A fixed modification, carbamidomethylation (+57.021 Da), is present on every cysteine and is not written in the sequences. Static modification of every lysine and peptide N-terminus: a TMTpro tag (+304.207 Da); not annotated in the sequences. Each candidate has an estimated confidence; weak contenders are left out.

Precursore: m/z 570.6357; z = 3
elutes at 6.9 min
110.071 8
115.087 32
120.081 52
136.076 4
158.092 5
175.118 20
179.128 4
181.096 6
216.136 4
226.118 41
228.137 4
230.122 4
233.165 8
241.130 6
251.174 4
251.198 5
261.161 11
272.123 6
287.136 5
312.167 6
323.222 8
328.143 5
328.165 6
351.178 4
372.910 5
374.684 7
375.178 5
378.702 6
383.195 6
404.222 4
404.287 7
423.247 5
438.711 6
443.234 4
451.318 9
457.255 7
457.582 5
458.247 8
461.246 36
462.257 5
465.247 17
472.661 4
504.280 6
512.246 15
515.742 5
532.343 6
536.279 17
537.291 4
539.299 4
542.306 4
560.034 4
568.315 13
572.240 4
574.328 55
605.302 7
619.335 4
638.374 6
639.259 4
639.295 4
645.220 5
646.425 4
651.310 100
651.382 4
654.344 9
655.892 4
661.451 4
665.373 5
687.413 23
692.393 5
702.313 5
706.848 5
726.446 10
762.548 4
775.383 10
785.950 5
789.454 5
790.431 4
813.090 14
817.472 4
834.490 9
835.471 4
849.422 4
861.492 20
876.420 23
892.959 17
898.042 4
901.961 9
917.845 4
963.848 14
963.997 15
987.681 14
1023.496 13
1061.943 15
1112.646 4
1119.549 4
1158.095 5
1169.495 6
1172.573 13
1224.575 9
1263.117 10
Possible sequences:
1. CADPQFIIGGATR (99%)
Chemical formula: C68[13C]7H121N19[15N]2O22S
Theoretical neutral mass: 1708.8891 Da
Explained intensity: 39%
Cleavages seen: 9 of 12
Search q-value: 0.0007
Termini: one end was not made by the enzyme
Peak labels: 651.310 -> b3 | 574.328 -> y6 | 120.081 -> imm. F | 461.246 -> y5 | 687.413 -> y7 | 876.420 -> b5 | 175.118 -> y1 | 536.279 -> b2 | 465.247 -> b1 | 1023.496 -> b6 | 834.490 -> y8 | 158.092 -> y1-NH3 | 287.136 -> int GGAT | 404.222 -> y4 | 443.234 -> y5-H2O | 817.472 -> y8-NH3 | 1119.549 -> b7-NH3

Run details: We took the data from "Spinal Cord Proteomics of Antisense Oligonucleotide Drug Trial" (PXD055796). The sample is from Homo sapiens. Sample details: run type: fraction series; material: spinal cord tissue; extract: high-pH reversed-phase peptide fraction; fraction: 86. Protease for the digest: trypsin. MS2 spectra: HCD, acquired on Orbitrap Astral.